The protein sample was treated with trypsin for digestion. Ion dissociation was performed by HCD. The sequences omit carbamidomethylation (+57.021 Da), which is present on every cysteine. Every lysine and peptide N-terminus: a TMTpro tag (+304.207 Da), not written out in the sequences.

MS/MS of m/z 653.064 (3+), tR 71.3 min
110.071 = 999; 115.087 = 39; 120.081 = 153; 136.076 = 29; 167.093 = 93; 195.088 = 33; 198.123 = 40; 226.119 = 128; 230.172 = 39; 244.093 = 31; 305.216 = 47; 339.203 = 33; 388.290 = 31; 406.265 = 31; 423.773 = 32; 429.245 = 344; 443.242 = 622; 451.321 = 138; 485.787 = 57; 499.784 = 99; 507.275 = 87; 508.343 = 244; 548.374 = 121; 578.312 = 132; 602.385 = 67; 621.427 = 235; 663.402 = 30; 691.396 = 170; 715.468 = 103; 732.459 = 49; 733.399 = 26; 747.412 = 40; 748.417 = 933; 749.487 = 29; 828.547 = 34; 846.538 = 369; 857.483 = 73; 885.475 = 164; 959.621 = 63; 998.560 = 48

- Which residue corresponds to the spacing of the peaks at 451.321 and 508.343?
  The residue mass of glycine (G) is 57.021, which matches the gap of 57.022.

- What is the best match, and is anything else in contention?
  SDALGHILPQLGK
ID confidence: firm
Runners-up: -

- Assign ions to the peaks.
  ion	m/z
H immonium	110.071
internal GH-CO	167.093
internal GH	195.088
internal PQ-CO	198.123
internal PQ	226.119
whole tag	305.216
internal LPQ	339.203
y5(2+)	423.773
b6(2+)	443.242
y1	451.321
b7(2+)	499.784
b2	507.275
y2	508.343
b3	578.312
y3	621.427
a4	663.402
b4	691.396
y4-NH3	732.459
b5	748.417
y4	749.487
y5	846.538
a6	857.483
b6	885.475
y6	959.621
b7	998.560